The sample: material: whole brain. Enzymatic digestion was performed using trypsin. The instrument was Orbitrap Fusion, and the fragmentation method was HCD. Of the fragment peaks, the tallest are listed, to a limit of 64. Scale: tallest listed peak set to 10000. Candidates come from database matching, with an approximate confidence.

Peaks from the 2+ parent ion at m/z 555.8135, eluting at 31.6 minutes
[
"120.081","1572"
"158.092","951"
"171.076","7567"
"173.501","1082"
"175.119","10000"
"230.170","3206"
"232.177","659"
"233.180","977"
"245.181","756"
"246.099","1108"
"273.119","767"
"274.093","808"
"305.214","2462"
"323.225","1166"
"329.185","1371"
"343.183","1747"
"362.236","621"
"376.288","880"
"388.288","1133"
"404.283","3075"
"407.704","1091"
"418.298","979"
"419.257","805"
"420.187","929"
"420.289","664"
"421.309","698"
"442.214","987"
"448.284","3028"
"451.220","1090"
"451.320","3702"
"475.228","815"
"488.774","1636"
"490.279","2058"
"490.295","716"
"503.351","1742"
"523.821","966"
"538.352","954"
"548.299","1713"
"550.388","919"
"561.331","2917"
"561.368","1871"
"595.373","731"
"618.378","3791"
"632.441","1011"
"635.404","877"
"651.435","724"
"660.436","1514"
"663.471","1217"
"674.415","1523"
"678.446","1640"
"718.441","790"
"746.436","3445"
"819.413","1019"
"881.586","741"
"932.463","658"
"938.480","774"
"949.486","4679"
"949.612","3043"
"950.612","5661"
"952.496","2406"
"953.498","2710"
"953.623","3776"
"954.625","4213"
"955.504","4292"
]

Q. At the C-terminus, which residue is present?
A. Arginine, i.e. R.

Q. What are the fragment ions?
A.
120.081,imm. F
158.092,y1-NH3
175.119,y1
273.119,y2-NH3
305.214,intact tag
362.236,b1
420.187,y3-NH3
490.295,b2
561.331,b3
674.415,b4

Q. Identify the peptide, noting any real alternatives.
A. [TMTpro]-GQALFDR
Match confidence: 0.95

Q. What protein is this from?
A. Erythrocyte membrane protein band 4.1-like 2 (Epb41l2, A0A0G2K162), residues 235 to 241.

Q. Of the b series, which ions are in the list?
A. b1, b2, b3 and b4.